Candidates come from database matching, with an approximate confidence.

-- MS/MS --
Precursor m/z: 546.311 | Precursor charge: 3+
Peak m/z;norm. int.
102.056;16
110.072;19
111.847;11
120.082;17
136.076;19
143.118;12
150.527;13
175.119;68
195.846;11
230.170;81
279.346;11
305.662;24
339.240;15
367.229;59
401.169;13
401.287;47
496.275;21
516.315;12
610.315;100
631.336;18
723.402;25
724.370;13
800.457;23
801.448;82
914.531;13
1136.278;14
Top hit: [TMT6plex]-HENIIGIN[Deamidated]DIIR (0.99)
Formula: C69[13C]4H122N19[15N]O22
Matched intensity: 79%
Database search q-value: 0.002
Protein match: Mitogen-activated protein kinase 1 (MAPK1, P28482)
Order not fixed by the main ion series: G6-I7
Assigned peaks: y1 = 175.12; y3 = 401.29; y4 = 516.32; y5 = 631.34; y7 = 801.45; y8 = 914.53; b1 = 367.23; b2 = 496.28; b3 = 610.32; b3²⁺ = 305.66; b4 = 723.40; int GIN[Deamidated]D = 401.17; immonium E = 102.06; immonium H = 110.07; whole tag = 230.17

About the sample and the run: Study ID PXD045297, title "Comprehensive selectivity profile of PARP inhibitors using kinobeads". Organism(s): Homo sapiens. Protease for the digest: trypsin.